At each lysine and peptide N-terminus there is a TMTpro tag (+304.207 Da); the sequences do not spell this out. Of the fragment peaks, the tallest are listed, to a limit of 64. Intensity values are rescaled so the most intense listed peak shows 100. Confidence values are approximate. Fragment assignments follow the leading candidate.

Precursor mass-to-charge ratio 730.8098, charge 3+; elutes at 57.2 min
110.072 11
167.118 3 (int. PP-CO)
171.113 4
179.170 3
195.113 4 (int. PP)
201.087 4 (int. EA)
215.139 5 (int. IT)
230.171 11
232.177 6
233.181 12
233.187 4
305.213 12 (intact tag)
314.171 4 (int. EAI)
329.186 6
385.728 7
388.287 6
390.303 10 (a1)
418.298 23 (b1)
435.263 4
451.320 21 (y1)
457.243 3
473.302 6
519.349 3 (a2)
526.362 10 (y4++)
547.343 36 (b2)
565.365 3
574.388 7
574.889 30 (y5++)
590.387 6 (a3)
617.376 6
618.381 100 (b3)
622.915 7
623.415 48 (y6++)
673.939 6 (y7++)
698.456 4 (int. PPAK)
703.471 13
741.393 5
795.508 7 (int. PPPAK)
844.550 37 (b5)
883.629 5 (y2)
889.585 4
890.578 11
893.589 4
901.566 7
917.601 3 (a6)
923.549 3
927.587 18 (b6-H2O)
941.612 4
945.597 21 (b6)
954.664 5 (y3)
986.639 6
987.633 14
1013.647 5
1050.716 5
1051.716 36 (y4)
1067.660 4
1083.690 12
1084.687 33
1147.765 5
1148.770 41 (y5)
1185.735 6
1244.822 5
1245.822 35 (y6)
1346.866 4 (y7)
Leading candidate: LEAIITPPPAKK, probability 99%
PTMs: only the fixed ones
Elemental formula: C84[13C]21H179N17[15N]6O25
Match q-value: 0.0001
Species: Mus musculus
Neutral mass: 2189.408 Da
Residues whose order the peaks leave open: none

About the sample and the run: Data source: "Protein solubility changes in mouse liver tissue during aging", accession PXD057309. The sample comes from Mus musculus. Protein digestion was performed with trypsin. Recorded with HCD fragmentation (instrument: Orbitrap Exploris 480).